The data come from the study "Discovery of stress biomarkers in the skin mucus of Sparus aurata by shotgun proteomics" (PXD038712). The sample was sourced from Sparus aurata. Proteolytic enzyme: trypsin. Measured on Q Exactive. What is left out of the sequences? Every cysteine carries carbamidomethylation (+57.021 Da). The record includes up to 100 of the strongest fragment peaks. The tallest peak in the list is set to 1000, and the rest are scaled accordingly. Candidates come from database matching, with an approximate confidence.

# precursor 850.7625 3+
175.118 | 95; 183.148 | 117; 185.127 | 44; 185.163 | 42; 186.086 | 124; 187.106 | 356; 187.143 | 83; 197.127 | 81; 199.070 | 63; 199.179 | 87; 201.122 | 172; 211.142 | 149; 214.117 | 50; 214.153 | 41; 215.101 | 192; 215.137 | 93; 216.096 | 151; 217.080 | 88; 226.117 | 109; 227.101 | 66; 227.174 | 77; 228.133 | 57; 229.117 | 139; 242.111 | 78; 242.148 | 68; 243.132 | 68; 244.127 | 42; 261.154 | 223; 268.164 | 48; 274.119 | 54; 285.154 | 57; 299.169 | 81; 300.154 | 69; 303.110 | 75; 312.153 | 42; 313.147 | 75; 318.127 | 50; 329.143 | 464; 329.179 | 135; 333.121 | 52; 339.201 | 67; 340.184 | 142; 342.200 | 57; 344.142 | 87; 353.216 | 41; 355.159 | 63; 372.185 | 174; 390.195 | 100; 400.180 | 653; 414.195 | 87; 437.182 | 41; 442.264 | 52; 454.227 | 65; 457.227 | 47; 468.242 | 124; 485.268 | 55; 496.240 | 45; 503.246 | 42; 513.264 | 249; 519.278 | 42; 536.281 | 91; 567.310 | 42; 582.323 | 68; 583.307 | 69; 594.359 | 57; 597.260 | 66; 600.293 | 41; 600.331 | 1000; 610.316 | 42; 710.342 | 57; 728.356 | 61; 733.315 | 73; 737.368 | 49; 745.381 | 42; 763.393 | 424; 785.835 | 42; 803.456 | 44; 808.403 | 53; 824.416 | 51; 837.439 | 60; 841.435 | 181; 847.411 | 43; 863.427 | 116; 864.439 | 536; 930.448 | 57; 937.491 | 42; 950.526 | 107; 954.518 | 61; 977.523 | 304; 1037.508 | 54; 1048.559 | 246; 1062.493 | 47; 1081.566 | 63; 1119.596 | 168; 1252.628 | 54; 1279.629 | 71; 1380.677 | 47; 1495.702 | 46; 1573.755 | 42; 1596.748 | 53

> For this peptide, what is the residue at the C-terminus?
Lysine, symbol K.

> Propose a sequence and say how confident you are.
DVNALSQILTDTCAALTYPLENK 99%

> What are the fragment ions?
600.331 [y5], 400.180 [b4], 864.439 [y7], 329.143 [b3], 763.393 [y6], 187.106 [a2], 977.523 [y8], 513.264 [b5], 1048.559 [y9], 261.154 [y2], 215.101 [b2], 841.435 [b8], 372.185 [y3-H2O], 201.122 [LS internal], 1119.596 [y10], 216.096 [SQ internal], 211.142 [PL internal], 340.184 [PLE internal], 329.179 [LSQ internal], 186.086 [NA internal], 183.148 [PL-CO internal], 390.195 [y3], 215.137 [LT internal], 217.080 [TD internal], 199.179 [IL-CO internal], 187.143 [LT-CO internal], 197.127 [LT-H2O internal], 299.169 [NAL internal], 227.174 [IL internal], 303.110 [CAA internal], 1279.629 [y11], 583.307 [y5-NH3], 243.132 [LE internal], 582.323 [y5-H2O], 242.148 [QI internal], 454.227 [PLEN internal], 199.070 [TD-H2O internal], 728.356 [b7], 954.518 [b9], 285.154 [VNA internal], 710.342 [b7-H2O], 485.268 [y4-H2O], 1596.748 [y14], 333.121 [TCA internal], 442.264 [LSQI internal], 824.416 [b8-NH3], 214.117 [VN internal], 318.127 [TDT internal], 1380.677 [y12], 1495.702 [y13], 496.240 [b5-NH3], 185.127 [AL internal], 847.411 [y7-NH3], 1573.755 [b15], 745.381 [y6-H2O], 244.127 [y2-NH3], 937.491 [b9-NH3], 503.246 [YPLE internal], 600.293 [b6], 214.153 [QI-CO internal]

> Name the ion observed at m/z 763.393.
That's y6 at m/z 763.393, in other words the last 6 residues (YPLENK), charge 1+.

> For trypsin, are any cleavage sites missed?
There are none.

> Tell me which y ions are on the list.
y2, y3, y5, y6, y7, y8, y9, y10, y11, y12, y13 and y14.

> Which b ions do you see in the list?
b2, b3, b4, b5, b6, b7, b8, b9 and b15.